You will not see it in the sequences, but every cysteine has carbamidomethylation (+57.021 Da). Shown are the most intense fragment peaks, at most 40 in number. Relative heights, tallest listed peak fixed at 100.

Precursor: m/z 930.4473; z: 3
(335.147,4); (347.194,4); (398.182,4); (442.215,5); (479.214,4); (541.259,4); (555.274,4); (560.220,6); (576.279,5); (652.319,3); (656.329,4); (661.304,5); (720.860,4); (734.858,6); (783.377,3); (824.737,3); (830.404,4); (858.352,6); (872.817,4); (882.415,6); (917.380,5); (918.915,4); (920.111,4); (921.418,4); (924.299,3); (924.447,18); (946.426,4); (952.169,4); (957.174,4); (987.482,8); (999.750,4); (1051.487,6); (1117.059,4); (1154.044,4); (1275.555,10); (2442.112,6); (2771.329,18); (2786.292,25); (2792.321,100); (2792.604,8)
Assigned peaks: y(3) at 347.194, y(7) at 882.415, y(9)²⁺ at 555.274, y(12)²⁺ at 734.858, y(16)²⁺ at 987.482, b(5) at 560.220, b(11)²⁺ at 661.304, b(13)²⁺ at 783.377, b(11)-H2O²⁺ at 652.319, precursor-H2O³⁺ at 924.447
Proposed sequence: ATEEEKQYQITMLDNLHNFHEAK, probability 90%
Mods: none | Monoisotopic mass: 2788.3126 Da | Precursor mass error: +2.7 ppm | Matched intensity: 19%

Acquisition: The biological material was derived from Flavobacterium johnsoniae. Sample conditions: medium: CYE medium. Proteins were cut into peptides with trypsin. What were the spectra measured on? timsTOF Pro.